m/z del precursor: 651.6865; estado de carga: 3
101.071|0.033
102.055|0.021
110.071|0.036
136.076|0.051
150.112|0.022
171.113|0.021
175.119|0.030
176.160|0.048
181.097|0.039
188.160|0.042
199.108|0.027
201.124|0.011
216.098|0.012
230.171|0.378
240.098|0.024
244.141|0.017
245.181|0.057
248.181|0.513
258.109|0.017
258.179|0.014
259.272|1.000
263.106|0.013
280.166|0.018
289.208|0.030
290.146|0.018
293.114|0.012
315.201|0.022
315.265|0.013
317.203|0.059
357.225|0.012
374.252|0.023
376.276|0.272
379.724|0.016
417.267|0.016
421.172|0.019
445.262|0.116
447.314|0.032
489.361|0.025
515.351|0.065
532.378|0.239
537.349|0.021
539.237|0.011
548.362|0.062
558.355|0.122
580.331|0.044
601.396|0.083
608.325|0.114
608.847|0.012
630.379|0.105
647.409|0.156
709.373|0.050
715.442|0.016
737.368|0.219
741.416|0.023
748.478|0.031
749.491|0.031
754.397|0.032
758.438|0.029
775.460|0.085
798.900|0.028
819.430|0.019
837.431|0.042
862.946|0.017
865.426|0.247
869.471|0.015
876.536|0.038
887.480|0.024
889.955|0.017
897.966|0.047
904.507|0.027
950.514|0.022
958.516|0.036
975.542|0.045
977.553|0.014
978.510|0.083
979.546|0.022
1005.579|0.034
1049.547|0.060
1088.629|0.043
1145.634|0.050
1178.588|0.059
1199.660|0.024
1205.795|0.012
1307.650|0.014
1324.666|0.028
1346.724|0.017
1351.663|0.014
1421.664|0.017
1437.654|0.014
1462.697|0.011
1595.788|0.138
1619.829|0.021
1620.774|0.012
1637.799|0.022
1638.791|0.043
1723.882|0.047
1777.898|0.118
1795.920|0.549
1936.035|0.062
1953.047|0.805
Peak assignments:
| m/z | ion |
|---|---|
| 376.276 | y1 +K(+229.16) |
| 532.378 | y2 +R |
| 647.409 | y3 +N(+0.98) |
| 775.460 | y4 +Q |
| 904.507 | y5 +E |
| 975.542 | y6 +A |
| 1088.629 | y7 +L |
| 608.847 | y8²⁺ +Q |
| 317.203 | b1 +(+229.16)-S |
| 445.262 | b2 +Q |
| 608.325 | b3 +Y |
| 737.368 | b4 +E |
| 865.426 | b5 +Q |
| 978.510 | b6 +L |
| 1049.547 | b7 +A |
| 1178.588 | b8 +E |
| 1421.664 | b10 +QN(+0.98) |
| 515.351 | y2-NH3 |
| 258.179 | y2-NH3²⁺ |
| 630.379 | y3-NH3 |
| 758.438 | y4-NH3 |
| 379.724 | y4-NH3²⁺ |
| 887.480 | y5-NH3 |
| 958.516 | y6-NH3 |
| 1199.660 | y8-NH3 |
| 1619.829 | y11-NH3 |
| 289.208 | a1 |
| 417.267 | a2 |
| 580.331 | a3 |
| 709.373 | a4 |
| 837.431 | a5 |
| 950.514 | a6 |
| 1953.047 | precursor |
| 421.172 | int QYE |
| 101.071 | imm. Q |
| 102.055 | imm. E |
| 136.076 | imm. Y |
| 230.171 | cleaved tag |
Candidate: (+229.16)-SQYEQLAEQN(+0.98)RK(+229.16) (0.99)
Elemental formula: C78[13C]8H139N21[15N]2O28 | Precursor mass error: +0.4 ppm | Intensity explained: 48% | Bond coverage: 11 of 11 | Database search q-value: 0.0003 | From protein: Keratin, type I cytoskeletal 10 (KRT10, P13645) | Location: 323-334 | Taxon: Homo sapiens | Precursor neutral mass: 1952.038 Da

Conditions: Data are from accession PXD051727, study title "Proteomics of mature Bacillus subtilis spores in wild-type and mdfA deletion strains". The biological material was derived from Bacillus subtilis PY79. Conditions of this sample: strain: PY79; material: mature spores; extract: high pH reversed-phase peptide fraction; fraction: 2. Proteins were digested with trypsin. Spectra were acquired on Orbitrap Fusion.